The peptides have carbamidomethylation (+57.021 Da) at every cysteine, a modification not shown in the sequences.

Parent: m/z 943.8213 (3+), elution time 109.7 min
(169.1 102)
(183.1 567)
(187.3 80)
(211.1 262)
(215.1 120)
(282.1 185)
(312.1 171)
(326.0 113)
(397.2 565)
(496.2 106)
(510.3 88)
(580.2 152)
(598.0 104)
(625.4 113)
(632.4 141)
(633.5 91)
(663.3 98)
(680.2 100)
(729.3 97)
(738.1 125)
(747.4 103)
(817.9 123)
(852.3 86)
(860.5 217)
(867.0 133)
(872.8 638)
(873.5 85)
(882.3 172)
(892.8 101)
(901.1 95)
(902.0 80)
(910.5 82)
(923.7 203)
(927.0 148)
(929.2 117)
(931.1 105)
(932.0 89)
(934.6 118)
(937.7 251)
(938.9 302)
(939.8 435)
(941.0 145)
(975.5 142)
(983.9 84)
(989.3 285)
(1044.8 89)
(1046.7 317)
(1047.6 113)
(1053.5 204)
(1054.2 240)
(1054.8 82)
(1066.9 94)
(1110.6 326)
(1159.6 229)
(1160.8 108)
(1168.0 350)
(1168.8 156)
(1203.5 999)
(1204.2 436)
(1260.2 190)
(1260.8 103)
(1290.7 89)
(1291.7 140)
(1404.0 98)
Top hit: VDPIADIETIETELMLADLDSLEKR [99%]
Modifications: none
Calculated monoisotopic mass: 2828.4365 Da
Error: +2.0 ppm
Explained intensity: 49%
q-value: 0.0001
Order not shown by the fragments: V1-D2, T12-L14, S21-R25
Peak assignments: b2 (215.1); b3 (312.1); a4 (397.2); b5 (496.2); y5 (632.4); y6 (747.4); y14^2 (817.9); y7 (860.5); y23^3 (872.8); y15^2 (882.3); b16^2 (892.8); y16^2 (938.9); y8 (975.5); y17^2 (989.3); y9 (1046.7); y9 M+1 (1047.6); y18^2 (1053.5); y19^2 (1110.6); y10 (1159.6); y10 M+1 (1160.8); y20^2 (1168.0); y21^2 (1203.5); y11 (1290.7)

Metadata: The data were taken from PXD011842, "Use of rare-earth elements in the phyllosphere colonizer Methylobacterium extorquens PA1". Origin (species): Methylorubrum extorquens PA1. Sample conditions: strain: PA1; material: bacterial cells. Enzymatic digestion was performed using trypsin. MS/MS on Orbitrap Fusion, fragmentation by HCD. Fragment m/z values are accurate only to about 0.5.